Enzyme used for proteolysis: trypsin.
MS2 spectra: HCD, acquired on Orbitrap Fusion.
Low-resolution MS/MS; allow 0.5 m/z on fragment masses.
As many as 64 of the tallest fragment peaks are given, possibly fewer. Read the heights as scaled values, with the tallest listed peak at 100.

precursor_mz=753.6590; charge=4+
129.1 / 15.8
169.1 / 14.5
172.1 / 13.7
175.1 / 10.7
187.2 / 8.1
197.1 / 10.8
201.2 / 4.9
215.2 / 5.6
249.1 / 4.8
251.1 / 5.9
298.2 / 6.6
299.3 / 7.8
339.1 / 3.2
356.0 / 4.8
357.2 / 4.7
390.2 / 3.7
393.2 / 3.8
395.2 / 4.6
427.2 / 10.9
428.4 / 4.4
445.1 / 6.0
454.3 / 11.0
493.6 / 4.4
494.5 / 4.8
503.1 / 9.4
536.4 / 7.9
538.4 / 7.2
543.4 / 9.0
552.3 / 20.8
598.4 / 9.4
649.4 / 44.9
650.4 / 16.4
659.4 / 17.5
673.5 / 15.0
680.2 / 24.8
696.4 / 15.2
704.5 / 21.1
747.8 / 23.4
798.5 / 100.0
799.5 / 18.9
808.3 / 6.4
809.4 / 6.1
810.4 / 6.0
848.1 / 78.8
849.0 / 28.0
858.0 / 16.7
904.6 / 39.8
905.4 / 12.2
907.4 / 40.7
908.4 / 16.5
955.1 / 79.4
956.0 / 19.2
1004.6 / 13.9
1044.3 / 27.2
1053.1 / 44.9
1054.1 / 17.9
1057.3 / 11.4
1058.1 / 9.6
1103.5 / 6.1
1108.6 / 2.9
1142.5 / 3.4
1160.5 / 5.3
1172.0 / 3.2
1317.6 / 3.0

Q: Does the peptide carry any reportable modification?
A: Modifications to report: none.

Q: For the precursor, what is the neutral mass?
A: 3010.607 Da, where the mass equals 4 times (m/z − 1.00728).

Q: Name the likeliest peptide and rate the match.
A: FMREQSKPVTIVGLQPEEGSSIPGIRR 0.99

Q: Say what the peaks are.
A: 175.1 [y1], 390.2 [b6²⁺], 427.2 [y3-NH3], 454.3 [b7²⁺], 503.1 [b8²⁺], 552.3 [b9²⁺], 598.4 [y5], 649.4 [y12²⁺], 659.4 [b11²⁺], 798.5 [y7], 799.5 [y7 M+1], 848.1 [y16²⁺], 858.0 [b15²⁺], 904.6 [y17²⁺], 907.4 [b7], 908.4 [b7 M+1], 955.1 [y18²⁺], 1004.6 [y19²⁺ or b8], 1044.3 [y20-H2O²⁺], 1053.1 [y20²⁺], 1103.5 [b9], 1317.6 [b11]

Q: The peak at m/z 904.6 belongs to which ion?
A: The ion observed at m/z 904.6 is y17²⁺. It represents the last 17 residues (IVGLQPEEGSSIPGIRR), charge 2+.

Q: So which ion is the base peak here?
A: At m/z 798.5 the ion is y7, which denotes the last 7 residues (SIPGIRR), charge 1+.

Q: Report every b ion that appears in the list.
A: b6, b7, b8, b9, b11 and b15.

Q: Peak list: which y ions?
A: y1, y5, y7, y12, y16, y17, y18 and y20.